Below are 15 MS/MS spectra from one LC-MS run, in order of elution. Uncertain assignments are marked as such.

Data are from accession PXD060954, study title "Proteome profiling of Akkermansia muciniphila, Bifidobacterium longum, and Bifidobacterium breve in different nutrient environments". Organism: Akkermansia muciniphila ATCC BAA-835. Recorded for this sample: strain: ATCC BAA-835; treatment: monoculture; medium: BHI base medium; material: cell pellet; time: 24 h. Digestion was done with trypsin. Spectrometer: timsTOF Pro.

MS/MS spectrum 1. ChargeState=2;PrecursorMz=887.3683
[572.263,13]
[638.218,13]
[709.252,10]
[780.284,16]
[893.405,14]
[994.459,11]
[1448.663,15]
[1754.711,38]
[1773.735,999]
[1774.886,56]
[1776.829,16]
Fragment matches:
m/z 572.263: y5
m/z 893.405: y8
m/z 994.459: y9
m/z 638.218: b6
m/z 709.252: b7
m/z 780.284: b8
m/z 1773.735: parent
Leading candidate: N[-17.0265]NDSHSAATPSHSISHE
Est. probability: 0.20
Alternative assignments: NN[-17.0265]DSHSAATPSHSISHE, probability 0.20; anything else, probability 0.60
The peaks do not settle the modification site.
Neutral mass: 1772.722 Da

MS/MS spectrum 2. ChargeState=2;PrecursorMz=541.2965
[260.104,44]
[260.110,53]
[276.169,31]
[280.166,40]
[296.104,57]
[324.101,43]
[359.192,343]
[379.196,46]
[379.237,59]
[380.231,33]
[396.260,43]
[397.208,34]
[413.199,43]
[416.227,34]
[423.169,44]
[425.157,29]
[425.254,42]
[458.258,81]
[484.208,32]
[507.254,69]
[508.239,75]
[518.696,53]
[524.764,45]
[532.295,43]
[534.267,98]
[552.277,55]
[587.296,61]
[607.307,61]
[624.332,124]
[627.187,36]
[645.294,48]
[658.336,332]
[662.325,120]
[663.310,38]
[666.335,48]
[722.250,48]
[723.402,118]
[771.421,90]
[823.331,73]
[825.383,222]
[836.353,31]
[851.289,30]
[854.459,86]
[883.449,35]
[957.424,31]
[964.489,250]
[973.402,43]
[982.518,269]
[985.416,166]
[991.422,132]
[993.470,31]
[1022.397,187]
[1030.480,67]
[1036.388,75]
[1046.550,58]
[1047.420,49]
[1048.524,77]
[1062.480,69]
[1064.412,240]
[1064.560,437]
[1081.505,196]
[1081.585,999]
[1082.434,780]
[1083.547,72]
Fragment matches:
m/z 359.192: y3
m/z 458.258: y4
m/z 587.296: y5
m/z 658.336: y6
m/z 771.421: y7
m/z 854.459: y8
m/z 982.518: y9
m/z 624.332: b6
m/z 723.402: b7
m/z 607.307: b6-NH3
m/z 532.295: parent-H2O++
m/z 1081.585: parent
m/z 397.208: internal-T[-18.0106]LAE
Leading candidate: VQT[-18.0106]LAEVPDK
Est. probability: 0.90
Alternative assignments: none close
Source protein: Glutamate--tRNA ligase (gltX, B2UN91) | Organism: Akkermansia muciniphila | Neutral mass: 1080.578 Da

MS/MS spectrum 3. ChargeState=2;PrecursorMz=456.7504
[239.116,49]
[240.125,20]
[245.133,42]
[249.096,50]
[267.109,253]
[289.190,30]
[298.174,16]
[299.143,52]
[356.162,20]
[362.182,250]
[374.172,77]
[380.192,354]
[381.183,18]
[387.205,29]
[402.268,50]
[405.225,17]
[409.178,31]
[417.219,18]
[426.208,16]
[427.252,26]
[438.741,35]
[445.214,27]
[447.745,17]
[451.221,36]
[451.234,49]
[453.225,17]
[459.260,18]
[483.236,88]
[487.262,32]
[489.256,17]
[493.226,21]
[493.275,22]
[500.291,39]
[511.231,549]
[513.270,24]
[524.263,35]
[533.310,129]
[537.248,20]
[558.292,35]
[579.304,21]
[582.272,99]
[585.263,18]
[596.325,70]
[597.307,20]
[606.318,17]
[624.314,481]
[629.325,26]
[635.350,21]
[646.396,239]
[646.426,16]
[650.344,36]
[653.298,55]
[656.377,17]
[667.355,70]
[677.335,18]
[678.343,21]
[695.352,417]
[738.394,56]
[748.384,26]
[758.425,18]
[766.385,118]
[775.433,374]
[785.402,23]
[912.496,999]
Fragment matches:
m/z 289.190: y3
m/z 402.268: y4
m/z 533.310: y5
m/z 646.396: y6
m/z 775.433: y7
m/z 267.109: b2
m/z 380.192: b3
m/z 511.231: b4
m/z 624.314: b5
m/z 695.352: b6
m/z 766.385: b7
m/z 758.425: y7-NH3
m/z 249.096: b2-H2O
m/z 362.182: b3-H2O
m/z 493.226: b4-H2O
m/z 606.318: b5-H2O
m/z 677.335: b6-H2O
m/z 748.384: b7-H2O
m/z 239.116: a2
m/z 483.236: a4
m/z 667.355: a6
m/z 738.394: a7
m/z 447.745: parent-H2O++
m/z 912.496: parent
m/z 356.162: internal-EIM-H2O
m/z 374.172: internal-EIM
m/z 387.205: internal-MLAA
Leading candidate: HEIMLAAK
Est. probability: 0.99
Alternative assignments: none close
Source protein: Probable transcriptional regulatory protein Amuc_0709 (Amuc_0709, B2UQ11) | Organism: Akkermansia muciniphila | Neutral mass: 911.486 Da

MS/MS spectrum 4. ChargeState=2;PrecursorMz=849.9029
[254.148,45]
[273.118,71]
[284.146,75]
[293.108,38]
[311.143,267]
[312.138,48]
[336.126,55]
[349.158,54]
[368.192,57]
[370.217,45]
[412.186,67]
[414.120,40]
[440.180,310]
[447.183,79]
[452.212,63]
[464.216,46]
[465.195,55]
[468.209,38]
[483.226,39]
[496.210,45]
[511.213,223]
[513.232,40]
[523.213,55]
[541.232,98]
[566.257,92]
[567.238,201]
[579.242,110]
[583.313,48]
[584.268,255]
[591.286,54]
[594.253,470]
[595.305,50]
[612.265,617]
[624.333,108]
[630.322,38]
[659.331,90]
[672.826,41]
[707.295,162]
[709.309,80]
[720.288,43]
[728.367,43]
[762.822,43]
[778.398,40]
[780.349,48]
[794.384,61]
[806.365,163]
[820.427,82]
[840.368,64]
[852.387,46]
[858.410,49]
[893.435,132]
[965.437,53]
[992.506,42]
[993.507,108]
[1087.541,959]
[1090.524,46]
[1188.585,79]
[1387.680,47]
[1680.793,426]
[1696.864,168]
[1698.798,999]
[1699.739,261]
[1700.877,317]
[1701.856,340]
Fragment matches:
m/z 464.216: y4
m/z 579.242: y5
m/z 707.295: y6
m/z 806.365: y7
m/z 1087.541: y10
m/z 1188.585: y11
m/z 630.322: y12++
m/z 311.143: b2
m/z 440.180: b3
m/z 511.213: b4
m/z 612.265: b5
m/z 709.309: b6
m/z 780.349: b7
m/z 893.435: b8
m/z 992.506: b9
m/z 447.183: y4-NH3
m/z 594.253: b5-H2O
m/z 412.186: a3
m/z 483.226: a4
m/z 584.268: a5
m/z 1698.798: parent
m/z 465.195: internal-YEAT
m/z 624.333: internal-PAIVQN[+0.9840]
Leading candidate: FYEATPAIVQN[+0.9840]AMDK
Est. probability: 0.95
Alternative assignments: none close
Source protein: Pyruvate flavodoxin/ferredoxin oxidoreductase domain protein (Amuc_0799, B2UQ98) | Organism: Akkermansia muciniphila | Neutral mass: 1697.791 Da

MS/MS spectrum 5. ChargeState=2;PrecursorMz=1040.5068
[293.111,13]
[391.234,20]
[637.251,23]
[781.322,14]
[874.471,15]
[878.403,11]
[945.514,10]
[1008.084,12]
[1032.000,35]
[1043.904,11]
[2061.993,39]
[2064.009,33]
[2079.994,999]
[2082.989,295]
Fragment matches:
m/z 391.234: y3
m/z 874.471: y8
m/z 945.514: y9
Leading candidate: M[+15.9949]LADQSSNSIAATPEGVPFK picked at isotope +1
Est. probability: 0.60
Alternative assignments: anything else, probability 0.40
Neutral mass: 2078.999 Da (M+1 peak)

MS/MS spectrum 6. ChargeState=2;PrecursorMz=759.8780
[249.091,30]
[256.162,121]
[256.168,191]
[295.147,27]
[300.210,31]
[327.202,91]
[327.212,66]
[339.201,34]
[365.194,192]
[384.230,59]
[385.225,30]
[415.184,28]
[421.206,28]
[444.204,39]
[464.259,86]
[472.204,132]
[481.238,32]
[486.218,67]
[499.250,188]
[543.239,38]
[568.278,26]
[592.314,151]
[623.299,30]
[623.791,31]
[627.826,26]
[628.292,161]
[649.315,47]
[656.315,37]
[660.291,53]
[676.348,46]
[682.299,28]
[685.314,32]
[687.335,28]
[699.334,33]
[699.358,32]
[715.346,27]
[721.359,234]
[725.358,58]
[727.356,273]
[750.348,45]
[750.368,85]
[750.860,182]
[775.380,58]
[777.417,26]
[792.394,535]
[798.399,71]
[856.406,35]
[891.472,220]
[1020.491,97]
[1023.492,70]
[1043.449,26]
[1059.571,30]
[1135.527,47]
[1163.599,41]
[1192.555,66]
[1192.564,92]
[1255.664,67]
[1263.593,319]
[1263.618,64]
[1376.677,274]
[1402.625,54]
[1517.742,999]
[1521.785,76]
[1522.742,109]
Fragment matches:
m/z 365.194: y2
m/z 464.259: y3
m/z 592.314: y4
m/z 721.359: y5
m/z 792.394: y6
m/z 891.472: y7
m/z 1020.491: y8
m/z 1135.527: y9
m/z 568.278: y9++
m/z 1192.555: y10
m/z 1263.593: y11
m/z 1376.677: y12
m/z 256.168: b3
m/z 327.202: b4
m/z 384.230: b5
m/z 499.250: b6
m/z 628.292: b7
m/z 727.356: b8
m/z 798.399: b9
m/z 775.380: y6-NH3
m/z 623.299: y11-H2O++
m/z 623.791: y11-NH3++
m/z 715.346: y13-H2O++
m/z 481.238: b6-H2O
m/z 415.184: internal-DEVA
Leading candidate: AALAGDEVAEQVW[+3.9949]R
Est. probability: 0.90
Alternative assignments: none close
Source protein: ROK family protein (Amuc_0097, B2ULP8) | Organism: Akkermansia muciniphila | Neutral mass: 1517.741 Da

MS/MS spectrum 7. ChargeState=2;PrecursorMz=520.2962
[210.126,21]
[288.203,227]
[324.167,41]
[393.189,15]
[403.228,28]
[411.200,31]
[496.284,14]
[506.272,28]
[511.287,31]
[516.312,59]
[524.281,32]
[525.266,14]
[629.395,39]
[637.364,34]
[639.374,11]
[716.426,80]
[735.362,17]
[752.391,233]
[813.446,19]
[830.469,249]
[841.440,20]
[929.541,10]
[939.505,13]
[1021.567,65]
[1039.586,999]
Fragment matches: no ion series assigned
Leading candidate: unassigned
Neutral mass: 1038.578 Da

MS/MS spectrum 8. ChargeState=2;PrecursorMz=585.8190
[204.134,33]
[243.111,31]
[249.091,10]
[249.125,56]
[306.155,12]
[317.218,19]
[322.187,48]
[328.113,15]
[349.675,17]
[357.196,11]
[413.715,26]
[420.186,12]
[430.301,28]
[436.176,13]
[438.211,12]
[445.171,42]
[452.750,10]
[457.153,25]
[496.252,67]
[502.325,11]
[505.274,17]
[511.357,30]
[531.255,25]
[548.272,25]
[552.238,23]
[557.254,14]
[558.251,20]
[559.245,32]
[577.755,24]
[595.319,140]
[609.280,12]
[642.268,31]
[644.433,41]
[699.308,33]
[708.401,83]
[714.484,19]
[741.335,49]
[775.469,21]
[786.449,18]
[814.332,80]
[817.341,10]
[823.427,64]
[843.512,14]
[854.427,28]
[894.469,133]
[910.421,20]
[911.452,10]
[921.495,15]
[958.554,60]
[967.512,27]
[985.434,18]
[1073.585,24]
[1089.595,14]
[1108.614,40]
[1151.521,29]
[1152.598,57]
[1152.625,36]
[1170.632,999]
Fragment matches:
m/z 204.134: y2
m/z 317.218: y3
m/z 430.301: y4
m/z 714.484: y7
m/z 958.554: y9
m/z 1073.585: y10
m/z 328.113: b3
m/z 457.153: b4
m/z 642.268: b6
m/z 741.335: b7
m/z 854.427: b8
m/z 967.512: b9
m/z 1170.632: parent
Leading candidate: PDDEKGVLIGK
Est. probability: 0.90
Alternative assignments: none close
Source protein: 2-alkenal reductase (Amuc_0669, B2UPX1) | Organism: Akkermansia muciniphila | Neutral mass: 1169.623 Da

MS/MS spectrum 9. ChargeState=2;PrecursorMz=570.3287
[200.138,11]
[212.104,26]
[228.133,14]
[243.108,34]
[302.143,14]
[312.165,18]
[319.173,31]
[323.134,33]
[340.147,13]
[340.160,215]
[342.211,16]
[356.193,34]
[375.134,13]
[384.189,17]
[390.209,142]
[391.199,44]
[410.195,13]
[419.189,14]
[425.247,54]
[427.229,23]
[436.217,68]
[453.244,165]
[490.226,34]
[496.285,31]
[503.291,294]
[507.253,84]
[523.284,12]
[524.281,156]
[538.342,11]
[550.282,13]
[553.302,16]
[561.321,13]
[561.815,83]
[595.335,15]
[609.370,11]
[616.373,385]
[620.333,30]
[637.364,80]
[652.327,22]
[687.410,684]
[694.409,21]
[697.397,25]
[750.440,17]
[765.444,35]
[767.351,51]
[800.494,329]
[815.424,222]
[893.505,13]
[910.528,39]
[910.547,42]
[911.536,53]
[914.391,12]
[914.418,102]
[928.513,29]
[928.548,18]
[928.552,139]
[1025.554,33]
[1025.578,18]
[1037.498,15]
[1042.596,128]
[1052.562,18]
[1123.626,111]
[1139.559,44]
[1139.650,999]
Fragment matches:
m/z 319.173: y3
m/z 390.209: y4
m/z 503.291: y5
m/z 616.373: y6
m/z 687.410: y7
m/z 800.494: y8
m/z 928.552: y9
m/z 1042.596: y10
m/z 212.104: b2
m/z 340.160: b3
m/z 453.244: b4
m/z 524.281: b5
m/z 637.364: b6
m/z 750.440: b7
m/z 302.143: y3-NH3
m/z 910.547: y9-H2O
m/z 323.134: b3-NH3
m/z 436.217: b4-NH3
m/z 507.253: b5-NH3
m/z 620.333: b6-NH3
m/z 312.165: a3
m/z 425.247: a4
m/z 496.285: a5
m/z 609.370: a6
m/z 561.321: parent-H2O++
m/z 561.815: parent-NH3++
m/z 1139.650: parent
m/z 243.108: internal-NQ
m/z 356.193: internal-NQL
m/z 427.229: internal-NQLA
Leading candidate: PNQLAIIASGR
Est. probability: 0.99
Alternative assignments: none close
Source protein: Ferredoxin (Amuc_1611, B2ULY7) | Organism: Akkermansia muciniphila | Neutral mass: 1138.643 Da

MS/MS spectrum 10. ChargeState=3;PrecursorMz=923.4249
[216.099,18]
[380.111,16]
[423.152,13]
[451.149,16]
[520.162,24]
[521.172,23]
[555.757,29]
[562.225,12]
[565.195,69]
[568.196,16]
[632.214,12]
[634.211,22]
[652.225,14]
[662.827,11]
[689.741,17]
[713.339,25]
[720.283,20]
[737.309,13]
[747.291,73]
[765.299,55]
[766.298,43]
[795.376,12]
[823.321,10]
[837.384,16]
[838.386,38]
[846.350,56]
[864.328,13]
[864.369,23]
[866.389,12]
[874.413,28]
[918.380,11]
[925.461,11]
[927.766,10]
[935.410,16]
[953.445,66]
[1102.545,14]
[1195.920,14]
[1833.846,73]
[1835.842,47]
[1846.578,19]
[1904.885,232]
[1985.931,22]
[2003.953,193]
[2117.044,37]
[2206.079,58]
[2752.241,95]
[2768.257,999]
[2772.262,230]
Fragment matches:
m/z 555.757: y10++
m/z 662.827: y12++
m/z 713.339: y13++
m/z 838.386: y15++
m/z 1833.846: y17
m/z 1904.885: y18
m/z 2003.953: y19
m/z 2117.044: y20
m/z 1102.545: y21++
m/z 380.111: b3
m/z 451.149: b4
m/z 565.195: b5
m/z 652.225: b6
m/z 765.299: b7
m/z 864.369: b8
m/z 935.410: b9
m/z 1985.931: y19-H2O
m/z 634.211: b6-H2O
m/z 747.291: b7-H2O
m/z 846.350: b8-H2O
m/z 918.380: b9-NH3
m/z 423.152: a4
m/z 737.309: a7
m/z 2768.257: parent
m/z 766.298: b7 13C
Leading candidate: LC[+47.9847]DANSIVASASYTTLTSGHHLMGDR
Est. probability: 0.40
Alternative assignments: anything else, probability 0.60
Neutral mass: 2767.253 Da

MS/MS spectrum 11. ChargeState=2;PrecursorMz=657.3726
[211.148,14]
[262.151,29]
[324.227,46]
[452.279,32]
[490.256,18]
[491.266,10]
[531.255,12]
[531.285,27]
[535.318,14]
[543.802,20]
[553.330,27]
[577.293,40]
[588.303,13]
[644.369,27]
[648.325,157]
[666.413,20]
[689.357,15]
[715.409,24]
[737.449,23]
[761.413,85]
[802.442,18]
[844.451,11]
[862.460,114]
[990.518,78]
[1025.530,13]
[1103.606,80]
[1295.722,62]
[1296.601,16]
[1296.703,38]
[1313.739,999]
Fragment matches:
m/z 262.151: y2
m/z 490.256: y4
m/z 577.293: y5
m/z 648.325: y6
m/z 761.413: y7
m/z 862.460: y8
m/z 990.518: y9
m/z 1103.606: y10
m/z 211.148: b2
m/z 324.227: b3
m/z 452.279: b4
m/z 553.330: b5
m/z 666.413: b6
m/z 737.449: b7
m/z 844.451: y8-H2O
m/z 543.802: y10-NH3++
m/z 535.318: b5-H2O
m/z 1313.739: parent
Leading candidate: PILQTIASLDSR
Est. probability: 0.99
Alternative assignments: none close
Source protein: Glycosyl transferase group 1 (Amuc_2089, B2UPM0) | Organism: Akkermansia muciniphila | Neutral mass: 1312.731 Da

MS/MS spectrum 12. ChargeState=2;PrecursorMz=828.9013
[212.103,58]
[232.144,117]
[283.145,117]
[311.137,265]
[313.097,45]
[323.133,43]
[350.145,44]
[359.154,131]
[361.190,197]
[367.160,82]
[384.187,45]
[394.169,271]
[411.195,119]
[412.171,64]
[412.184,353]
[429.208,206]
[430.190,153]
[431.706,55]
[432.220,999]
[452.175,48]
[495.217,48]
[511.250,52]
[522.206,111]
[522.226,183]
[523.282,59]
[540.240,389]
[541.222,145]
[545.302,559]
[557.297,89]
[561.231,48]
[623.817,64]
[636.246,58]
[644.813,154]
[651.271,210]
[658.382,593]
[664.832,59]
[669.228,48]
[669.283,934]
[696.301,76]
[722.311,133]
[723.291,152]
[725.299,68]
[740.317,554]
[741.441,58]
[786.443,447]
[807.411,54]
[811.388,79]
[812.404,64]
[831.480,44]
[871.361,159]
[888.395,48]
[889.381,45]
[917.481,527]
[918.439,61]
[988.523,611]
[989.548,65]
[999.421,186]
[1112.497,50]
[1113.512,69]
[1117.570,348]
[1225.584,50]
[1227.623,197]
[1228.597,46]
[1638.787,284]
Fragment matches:
m/z 232.144: y2
m/z 361.190: y3
m/z 432.220: y4
m/z 545.302: y5
m/z 658.382: y6
m/z 786.443: y7
m/z 917.481: y8
m/z 988.523: y9
m/z 1117.570: y10
m/z 311.137: b3
m/z 412.184: b4
m/z 540.240: b5
m/z 669.283: b6
m/z 740.317: b7
m/z 871.361: b8
m/z 999.421: b9
m/z 1112.497: b10
m/z 1225.584: b11
m/z 1227.623: y11-H2O
m/z 1228.597: y11-NH3
m/z 664.832: y12-H2O++
m/z 394.169: b4-H2O
m/z 522.226: b5-H2O
m/z 651.271: b6-H2O
m/z 722.311: b7-H2O
m/z 723.291: b7-NH3
m/z 283.145: a3
m/z 384.187: a4
m/z 359.154: internal-TQE
m/z 429.208: internal-AQTQ
m/z 430.190: internal-TQEA
Leading candidate: [-18.0106]-EAQTQEAMQLLAEGR
Est. probability: 0.75
Alternative assignments: anything else, probability 0.25
Neutral mass: 1655.788 Da

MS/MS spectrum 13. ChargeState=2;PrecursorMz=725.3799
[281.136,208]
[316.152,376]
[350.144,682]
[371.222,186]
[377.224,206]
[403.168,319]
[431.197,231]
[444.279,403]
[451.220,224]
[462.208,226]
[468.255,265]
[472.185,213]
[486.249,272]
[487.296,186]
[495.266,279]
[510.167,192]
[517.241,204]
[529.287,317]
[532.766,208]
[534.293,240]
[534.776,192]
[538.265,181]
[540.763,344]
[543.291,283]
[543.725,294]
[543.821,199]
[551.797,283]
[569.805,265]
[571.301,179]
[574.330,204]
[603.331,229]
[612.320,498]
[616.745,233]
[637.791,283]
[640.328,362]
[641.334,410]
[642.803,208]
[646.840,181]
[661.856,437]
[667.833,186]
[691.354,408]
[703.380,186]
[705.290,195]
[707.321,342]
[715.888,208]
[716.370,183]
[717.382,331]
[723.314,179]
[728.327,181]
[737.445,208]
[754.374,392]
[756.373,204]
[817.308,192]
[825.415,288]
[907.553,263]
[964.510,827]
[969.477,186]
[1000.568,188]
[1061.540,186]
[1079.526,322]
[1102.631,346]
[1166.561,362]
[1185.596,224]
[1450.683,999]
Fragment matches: no ion series assigned
Leading candidate: no peptide assigned
Neutral mass: 1448.745 Da

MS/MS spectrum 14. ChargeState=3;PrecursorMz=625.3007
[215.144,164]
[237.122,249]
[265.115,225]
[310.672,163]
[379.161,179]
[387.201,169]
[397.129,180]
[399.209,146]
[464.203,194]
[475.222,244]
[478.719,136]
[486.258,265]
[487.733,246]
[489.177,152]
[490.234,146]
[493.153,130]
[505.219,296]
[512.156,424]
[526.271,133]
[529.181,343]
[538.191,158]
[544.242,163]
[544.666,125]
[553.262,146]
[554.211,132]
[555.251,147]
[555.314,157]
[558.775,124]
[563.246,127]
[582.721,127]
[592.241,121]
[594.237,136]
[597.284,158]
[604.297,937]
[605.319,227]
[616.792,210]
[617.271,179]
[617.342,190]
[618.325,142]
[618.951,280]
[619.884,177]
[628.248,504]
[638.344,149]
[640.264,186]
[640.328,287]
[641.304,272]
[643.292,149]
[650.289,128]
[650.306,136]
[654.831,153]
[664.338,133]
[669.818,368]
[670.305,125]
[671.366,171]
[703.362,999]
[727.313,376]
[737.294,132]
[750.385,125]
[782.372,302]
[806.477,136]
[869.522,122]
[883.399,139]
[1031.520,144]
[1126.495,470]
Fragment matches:
m/z 529.181: y5
m/z 628.248: y6
m/z 727.313: y7
m/z 641.304: y13++
m/z 265.115: b2
m/z 379.161: b3
m/z 650.306: b6
m/z 512.156: y5-NH3
m/z 475.222: b4-NH3
m/z 237.122: a2
Leading candidate: TYNITGVPAMVVVDADGK and an aluminium ion in place of three protons (+23.958 Da), position not fixed by the fragments
Est. probability: 0.40
Alternative assignments: anything else, probability 0.60
Neutral mass: 1872.880 Da

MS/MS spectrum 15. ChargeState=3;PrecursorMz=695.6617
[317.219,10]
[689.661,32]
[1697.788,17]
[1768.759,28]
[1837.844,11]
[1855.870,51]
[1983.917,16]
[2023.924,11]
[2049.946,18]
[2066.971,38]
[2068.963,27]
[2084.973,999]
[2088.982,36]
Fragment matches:
m/z 317.219: y3
m/z 1697.788: y17
m/z 1855.870: y19
m/z 1983.917: y20
m/z 1768.759: b18
m/z 1837.844: y19-H2O
m/z 689.661: parent-H2O+++
m/z 2084.973: parent
Leading candidate: TQSAFSEGGLPIGAGLEDLGK with a calcium ion in place of two protons (+37.947 Da); the site is not settled
Est. probability: 0.30
Alternative assignments: anything else, probability 0.70
Neutral mass: 2083.963 Da